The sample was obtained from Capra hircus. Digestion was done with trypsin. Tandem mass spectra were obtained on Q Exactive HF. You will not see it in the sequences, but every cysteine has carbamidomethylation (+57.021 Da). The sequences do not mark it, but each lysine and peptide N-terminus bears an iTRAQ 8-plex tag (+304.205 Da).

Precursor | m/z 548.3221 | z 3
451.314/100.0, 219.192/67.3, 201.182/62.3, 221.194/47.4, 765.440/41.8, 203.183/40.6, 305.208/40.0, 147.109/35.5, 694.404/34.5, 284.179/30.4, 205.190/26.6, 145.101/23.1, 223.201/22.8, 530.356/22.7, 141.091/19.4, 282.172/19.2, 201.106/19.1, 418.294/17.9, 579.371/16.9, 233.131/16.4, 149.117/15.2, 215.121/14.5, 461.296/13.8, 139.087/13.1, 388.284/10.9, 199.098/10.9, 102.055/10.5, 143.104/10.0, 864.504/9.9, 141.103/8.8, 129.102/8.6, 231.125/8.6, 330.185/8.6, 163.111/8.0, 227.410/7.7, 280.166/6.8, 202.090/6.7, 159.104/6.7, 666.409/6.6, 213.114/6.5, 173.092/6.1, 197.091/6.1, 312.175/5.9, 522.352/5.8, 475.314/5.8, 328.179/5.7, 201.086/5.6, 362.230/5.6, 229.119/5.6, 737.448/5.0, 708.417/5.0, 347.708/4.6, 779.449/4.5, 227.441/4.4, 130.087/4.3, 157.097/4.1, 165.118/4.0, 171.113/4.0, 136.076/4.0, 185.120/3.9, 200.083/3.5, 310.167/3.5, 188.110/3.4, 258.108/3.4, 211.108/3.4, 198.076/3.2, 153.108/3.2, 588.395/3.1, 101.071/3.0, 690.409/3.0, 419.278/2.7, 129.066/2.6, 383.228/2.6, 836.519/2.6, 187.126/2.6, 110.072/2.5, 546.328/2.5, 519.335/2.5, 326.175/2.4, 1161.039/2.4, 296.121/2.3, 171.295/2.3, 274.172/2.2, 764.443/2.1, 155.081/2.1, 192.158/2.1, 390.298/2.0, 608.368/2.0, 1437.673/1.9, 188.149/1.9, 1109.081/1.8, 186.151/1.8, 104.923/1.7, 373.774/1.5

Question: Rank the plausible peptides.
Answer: IEFAVAEGAK, firm, 99%

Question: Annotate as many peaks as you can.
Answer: y1 = 451.314, b4 = 765.440, tag ion = 305.208, b3 = 694.404, b1 = 418.294, y3 = 579.371, immonium E = 102.055, b5 = 864.504, a3 = 666.409, y2 = 522.352, a4 = 737.448, y4 = 708.417, y5 = 779.449, internal AEG = 258.108, y4-H2O = 690.409, a5 = 836.519, a2 = 519.335, a1 = 390.298

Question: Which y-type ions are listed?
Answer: y1, y2, y3, y4 and y5.